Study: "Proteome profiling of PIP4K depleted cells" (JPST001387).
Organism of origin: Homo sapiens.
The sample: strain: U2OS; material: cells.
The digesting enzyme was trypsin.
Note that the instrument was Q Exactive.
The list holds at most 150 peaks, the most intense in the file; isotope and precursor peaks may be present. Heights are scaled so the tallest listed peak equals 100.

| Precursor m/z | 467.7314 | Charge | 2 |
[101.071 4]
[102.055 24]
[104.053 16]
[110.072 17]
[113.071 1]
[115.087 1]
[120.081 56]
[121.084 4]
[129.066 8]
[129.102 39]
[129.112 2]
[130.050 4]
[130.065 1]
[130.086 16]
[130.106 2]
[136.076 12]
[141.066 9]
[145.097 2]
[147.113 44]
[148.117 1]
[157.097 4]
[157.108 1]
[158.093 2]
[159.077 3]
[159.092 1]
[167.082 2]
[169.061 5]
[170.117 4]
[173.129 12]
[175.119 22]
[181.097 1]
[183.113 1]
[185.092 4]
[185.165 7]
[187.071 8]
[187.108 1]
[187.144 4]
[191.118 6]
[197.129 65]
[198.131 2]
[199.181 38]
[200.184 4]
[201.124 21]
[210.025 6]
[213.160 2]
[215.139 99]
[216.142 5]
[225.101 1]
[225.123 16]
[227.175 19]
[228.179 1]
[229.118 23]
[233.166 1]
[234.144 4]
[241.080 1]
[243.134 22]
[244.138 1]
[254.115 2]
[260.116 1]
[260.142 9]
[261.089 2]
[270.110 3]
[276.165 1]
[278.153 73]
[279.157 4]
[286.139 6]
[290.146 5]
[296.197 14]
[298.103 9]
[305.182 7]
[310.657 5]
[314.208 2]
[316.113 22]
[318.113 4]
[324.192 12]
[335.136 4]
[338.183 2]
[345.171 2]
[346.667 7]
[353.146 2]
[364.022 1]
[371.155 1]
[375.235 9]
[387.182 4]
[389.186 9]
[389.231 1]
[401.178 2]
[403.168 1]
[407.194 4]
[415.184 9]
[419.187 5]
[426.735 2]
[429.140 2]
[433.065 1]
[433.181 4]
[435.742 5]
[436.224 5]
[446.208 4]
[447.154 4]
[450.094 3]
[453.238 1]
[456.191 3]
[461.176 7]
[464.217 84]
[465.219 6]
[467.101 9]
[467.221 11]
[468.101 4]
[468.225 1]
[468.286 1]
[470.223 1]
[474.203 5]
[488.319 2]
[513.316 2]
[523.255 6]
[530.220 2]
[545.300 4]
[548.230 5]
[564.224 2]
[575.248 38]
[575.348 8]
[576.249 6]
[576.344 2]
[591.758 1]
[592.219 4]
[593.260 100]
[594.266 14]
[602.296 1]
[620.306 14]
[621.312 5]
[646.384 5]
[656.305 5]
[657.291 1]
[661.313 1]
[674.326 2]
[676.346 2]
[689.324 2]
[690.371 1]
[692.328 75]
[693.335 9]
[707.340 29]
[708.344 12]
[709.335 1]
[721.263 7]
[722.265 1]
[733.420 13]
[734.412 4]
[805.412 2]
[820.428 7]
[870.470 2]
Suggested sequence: ELVEGEMK (confidence 99%)
Precursor error: +0.5 ppm; Intensity explained: 58%; Backbone bonds with an ion: 7 of 7; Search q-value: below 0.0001; Protein: Scaffold attachment factor B1 (SAFB, Q15424); Residues: 165-172; Measured neutral mass: 933.448 Da
Matched peaks:
| m/z | ion |
|---|---|
| 147.11 | y1 |
| 278.15 | y2 |
| 407.19 | y3 |
| 464.22 | y4 |
| 593.26 | y5 |
| 692.33 | y6 |
| 346.67 | y6^2 |
| 805.41 | y7 |
| 243.13 | b2 |
| 129.10 | y1-18 |
| 130.09 | y1-17 |
| 260.14 | y2-18 |
| 389.19 | y3-18 |
| 446.21 | y4-18 |
| 575.25 | y5-18 |
| 225.12 | b2-18 |
| 324.19 | b3-18 |
| 453.24 | b4-18 |
| 102.06 | a1 |
| 215.14 | a2 |
| 314.21 | a3 |
| 159.08 | int. EG-28 |
| 169.06 | int. EG-18 |
| 185.17 | int. LV-28 |
| 187.07 | int. EG |
| 201.12 | int. VE-28 |
| 213.16 | int. LV |
| 229.12 | int. VE |
| 261.09 | int. EM |
| 286.14 | int. VEG |
| 298.10 | int. EGE-18 |
| 316.11 | int. EGE |
| 318.11 | int. GEM |
| 415.18 | int. VEGE |
| 447.15 | int. EGEM |
| 104.05 | immonium M |
| 148.12 | y1 isotope |
| 216.14 | a2 isotope |
| 244.14 | b2 isotope |
| 279.16 | y2 isotope |
| 465.22 | y4 isotope |
| 576.25 | y5-18 isotope |
| 594.27 | y5 isotope |
| 693.34 | y6 isotope |